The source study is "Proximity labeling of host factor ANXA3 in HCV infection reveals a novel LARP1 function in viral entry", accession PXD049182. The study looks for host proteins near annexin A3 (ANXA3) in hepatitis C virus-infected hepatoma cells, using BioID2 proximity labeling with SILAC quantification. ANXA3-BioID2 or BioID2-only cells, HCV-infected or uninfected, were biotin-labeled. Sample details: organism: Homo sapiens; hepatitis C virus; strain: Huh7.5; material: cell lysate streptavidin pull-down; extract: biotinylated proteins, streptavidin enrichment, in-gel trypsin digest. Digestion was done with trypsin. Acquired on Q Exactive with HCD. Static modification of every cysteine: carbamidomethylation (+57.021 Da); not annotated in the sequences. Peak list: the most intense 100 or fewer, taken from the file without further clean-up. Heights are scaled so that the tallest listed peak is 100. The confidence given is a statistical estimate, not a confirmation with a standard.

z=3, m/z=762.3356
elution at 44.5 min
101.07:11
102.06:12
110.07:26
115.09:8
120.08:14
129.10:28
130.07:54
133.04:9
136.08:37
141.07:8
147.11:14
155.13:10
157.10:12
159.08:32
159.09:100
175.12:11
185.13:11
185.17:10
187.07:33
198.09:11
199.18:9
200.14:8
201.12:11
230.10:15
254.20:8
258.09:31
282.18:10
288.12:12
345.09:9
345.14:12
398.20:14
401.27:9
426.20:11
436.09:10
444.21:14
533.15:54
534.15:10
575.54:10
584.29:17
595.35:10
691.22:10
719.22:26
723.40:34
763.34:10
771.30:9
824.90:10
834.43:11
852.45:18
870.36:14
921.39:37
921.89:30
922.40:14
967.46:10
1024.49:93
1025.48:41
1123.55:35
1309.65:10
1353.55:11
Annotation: y(1) 155.13 | y(2) 254.20 | y(3) 401.27 | y(5) 595.35 | y(7) 723.40 | y(8) 852.45 | y(9) 967.46 | y(10) 1024.49 | y(11) 1123.55 | y(12) 1309.65 | y(16)++ 921.39 | b(2) 157.10 | b(5) 444.21 | y(8)-H2O 834.43 | b(5)-H2O 426.20 | a(2) 129.10 | internal-GT-H2O 141.07 | internal-GT 159.08 | internal-GE 187.07 | internal-PC-CO 230.10 | internal-PC 258.09 | internal-TGE 288.12 | internal-GTGE 345.14 | internal-CCD 436.09 | internal-PCCD 533.15 | internal-PCCDW 719.22 | E immonium 102.06 | H immonium 110.07 | F immonium 120.08 | C(cam) immonium 133.04 | W immonium 159.09 | internal-PCCD 13C 534.15 | y(16)++ 13C 921.89
Candidate sequences: {"VGTGEPCCDWVGDEGAGHFVK(+8)": 0.99}
Error: +3.6 ppm; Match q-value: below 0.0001; Measured neutral mass: 2283.985 Da